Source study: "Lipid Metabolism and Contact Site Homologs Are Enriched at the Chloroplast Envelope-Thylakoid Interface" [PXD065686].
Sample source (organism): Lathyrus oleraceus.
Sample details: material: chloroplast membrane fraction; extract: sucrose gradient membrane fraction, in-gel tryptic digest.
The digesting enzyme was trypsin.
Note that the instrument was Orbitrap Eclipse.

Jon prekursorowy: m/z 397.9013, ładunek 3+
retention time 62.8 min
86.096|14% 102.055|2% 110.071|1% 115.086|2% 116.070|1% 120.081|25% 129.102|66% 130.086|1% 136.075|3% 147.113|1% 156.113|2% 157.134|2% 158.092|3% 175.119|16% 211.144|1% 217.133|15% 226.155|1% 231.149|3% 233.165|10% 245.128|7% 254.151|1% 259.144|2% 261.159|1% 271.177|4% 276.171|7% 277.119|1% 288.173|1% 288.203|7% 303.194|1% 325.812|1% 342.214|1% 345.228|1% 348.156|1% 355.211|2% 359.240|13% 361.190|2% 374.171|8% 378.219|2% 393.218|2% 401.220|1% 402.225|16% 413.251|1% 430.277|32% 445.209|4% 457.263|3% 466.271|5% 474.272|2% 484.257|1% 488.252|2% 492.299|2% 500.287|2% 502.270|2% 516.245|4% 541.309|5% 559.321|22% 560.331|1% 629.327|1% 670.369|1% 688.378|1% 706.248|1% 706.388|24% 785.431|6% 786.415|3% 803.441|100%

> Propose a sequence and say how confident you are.
LFKPFEAAIR
Confidence: 0.99
Alternative assignments: none found

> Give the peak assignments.
175.119 y(1) | 288.203 y(2) | 359.240 y(3) | 430.277 y(4) | 559.321 y(5) | 706.388 y(6) | 803.441 y(7) | 402.225 y(7)^2 | 466.271 y(8)^2 | 261.159 b(2) | 158.092 y(1)-NH3 | 271.177 y(2)-NH3 | 342.214 y(3)-NH3 | 413.251 y(4)-NH3 | 541.309 y(5)-H2O | 688.378 y(6)-H2O | 785.431 y(7)-H2O | 786.415 y(7)-NH3 | 393.218 y(7)-H2O^2 | 457.263 y(8)-H2O^2 | 500.287 b(9)-H2O^2 | 233.165 a(2) | 217.133 internal PF-CO | 226.155 internal KP | 245.128 internal PF | 276.171 internal FK | 277.119 internal FE | 348.156 internal FEA | 374.171 internal PFE | 445.209 internal PFEA | 502.270 internal KPFE | 516.245 internal PFEAA | 629.327 internal PFEAAI | 86.096 immonium L/I | 102.055 immonium E | 120.081 immonium F